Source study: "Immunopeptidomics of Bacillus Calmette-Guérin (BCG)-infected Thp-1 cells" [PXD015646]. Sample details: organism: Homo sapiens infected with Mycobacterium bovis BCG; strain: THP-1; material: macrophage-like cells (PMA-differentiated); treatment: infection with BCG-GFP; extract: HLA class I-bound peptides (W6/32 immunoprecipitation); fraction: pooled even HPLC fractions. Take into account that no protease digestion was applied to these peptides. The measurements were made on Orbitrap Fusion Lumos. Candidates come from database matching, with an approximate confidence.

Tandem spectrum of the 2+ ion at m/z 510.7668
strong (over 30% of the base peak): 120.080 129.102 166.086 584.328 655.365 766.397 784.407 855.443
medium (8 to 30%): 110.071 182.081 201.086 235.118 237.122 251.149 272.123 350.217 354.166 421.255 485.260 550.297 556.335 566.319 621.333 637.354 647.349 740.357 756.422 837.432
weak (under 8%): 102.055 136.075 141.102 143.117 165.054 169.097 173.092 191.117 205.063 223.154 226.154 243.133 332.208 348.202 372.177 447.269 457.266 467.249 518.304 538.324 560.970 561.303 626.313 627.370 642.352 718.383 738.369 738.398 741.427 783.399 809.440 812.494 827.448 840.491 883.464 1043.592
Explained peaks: 102.055 [imm(E)] | 110.071 [imm(H)] | 120.080 [imm(F)] | 166.086 [y1] | 173.092 [int. AE-CO] | 201.086 [int. AE] | 223.154 [int. HL-CO] | 235.118 [b2] | 237.122 [y2] | 243.133 [b4++] | 251.149 [int. HL] | 272.123 [int. AEA] | 348.202 [int. PHL] | 350.217 [int. HLV] | 354.166 [b3-H2O] | 372.177 [b3] | 421.255 [int. HLVA] | 447.269 [int. PHLV] | 457.266 [a4] | 467.249 [b4-H2O] | 485.260 [b4] | 518.304 [int. PHLVA] | 556.335 [a5] | 566.319 [b5-H2O] | 584.328 [b5] | 627.370 [a6] | 637.354 [b6-H2O] | 647.349 [int. PHLVAE] | 655.365 [b6] | 766.397 [b7-H2O] | 784.407 [b7] | 827.448 [a8] | 837.432 [b8-H2O] | 855.443 [b8] | 883.464 [y8]
Assignment: HPHLVAEAF
Estimated probability: 99%
Molecular formula: C48H69N13O12
Error: +0.2 ppm
Protein match: Speckle-type POZ protein-like (SPOPL, Q6IQ16)